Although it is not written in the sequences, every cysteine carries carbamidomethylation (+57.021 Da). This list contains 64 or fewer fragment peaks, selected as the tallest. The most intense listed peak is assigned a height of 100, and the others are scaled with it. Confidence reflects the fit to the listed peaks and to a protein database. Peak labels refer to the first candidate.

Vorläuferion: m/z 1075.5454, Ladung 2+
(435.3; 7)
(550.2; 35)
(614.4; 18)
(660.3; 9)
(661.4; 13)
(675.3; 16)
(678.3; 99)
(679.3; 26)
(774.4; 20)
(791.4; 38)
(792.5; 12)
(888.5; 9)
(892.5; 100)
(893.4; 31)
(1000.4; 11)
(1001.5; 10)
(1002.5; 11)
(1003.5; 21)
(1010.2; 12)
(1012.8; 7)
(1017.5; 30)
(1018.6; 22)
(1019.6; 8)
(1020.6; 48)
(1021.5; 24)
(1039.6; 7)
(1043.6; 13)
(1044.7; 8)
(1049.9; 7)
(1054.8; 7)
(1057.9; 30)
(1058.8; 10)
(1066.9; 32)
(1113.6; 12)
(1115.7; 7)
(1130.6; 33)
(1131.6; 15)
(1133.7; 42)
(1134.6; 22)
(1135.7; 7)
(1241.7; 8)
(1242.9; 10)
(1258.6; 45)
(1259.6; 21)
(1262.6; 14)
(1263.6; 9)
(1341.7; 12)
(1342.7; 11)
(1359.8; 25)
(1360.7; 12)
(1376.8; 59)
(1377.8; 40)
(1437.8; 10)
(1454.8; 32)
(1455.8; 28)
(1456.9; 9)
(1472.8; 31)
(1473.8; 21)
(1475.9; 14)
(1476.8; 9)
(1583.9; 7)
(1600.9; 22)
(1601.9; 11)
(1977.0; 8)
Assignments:
y3 +M(+15.99)LR 435.3
y4 +D 550.2
y5 +Q 678.3
y6 +I 791.4
y7 +T 892.5
y8 +Q 1020.6
y9 +L 1133.7
y10 +E 1262.6
y11 +N 1376.8
y12 +V 1475.9
b6 675.3
b7 +V 774.4
b8 +N 888.5
b9 +E 1017.5
b10 +L 1130.6
b11 +Q 1258.6
b12 +T 1359.8
b13 +I 1472.8
b14 +Q 1600.9
y5-H2O 660.3
y5-NH3 661.4
y8-H2O 1002.5
y8-NH3 1003.5
y9-H2O 1115.7
y17-H2O++ 1010.2
b9-NH3 1000.4
b10-NH3 1113.6
b11-NH3 1241.7
b12-H2O 1341.7
b13-H2O 1454.8
b14-NH3 1583.9
precursor-H2O++ 1066.9
y5 iso1 679.3
y6 iso1 792.5
y7 iso1 893.4
b9 iso1 1018.6
y8 iso1 1021.5
b10 iso1 1131.6
y9 iso1 1134.6
b11 iso1 1259.6
y10 iso1 1263.6
b12 iso1 1360.7
y11 iso1 1377.8
b13 iso1 1473.8
y12 iso1 1476.8
b14 iso1 1601.9
Rank 1: IFVDEAVNELQTIQDM(+15.99)LR, near certain
Modifications: oxidation on M16 | Molecular formula: C93H152N24O32S | Matched intensity: 85% | Bonds covered: 10 of 17

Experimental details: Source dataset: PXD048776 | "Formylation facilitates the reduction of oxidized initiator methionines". Source organism: Escherichia coli. The study asks how formylation or acetylation of initiator methionines affects their oxidation and their enzymatic reduction by methionine sulfoxide reductases. These two runs appear to be in vitro assays of a formylated MobB N-terminal substrate reduced by MsrA or by MsrB. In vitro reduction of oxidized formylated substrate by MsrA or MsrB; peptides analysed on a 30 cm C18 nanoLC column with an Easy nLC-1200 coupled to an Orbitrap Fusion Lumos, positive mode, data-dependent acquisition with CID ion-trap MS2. Recorded for this sample: method: C18 nanoLC, Orbitrap Fusion Lumos, positive mode, DDA CID. The peptides come from proteins digested with trypsin. Fragmentation used: CID. MS2 resolution: low (0.5 m/z tolerance).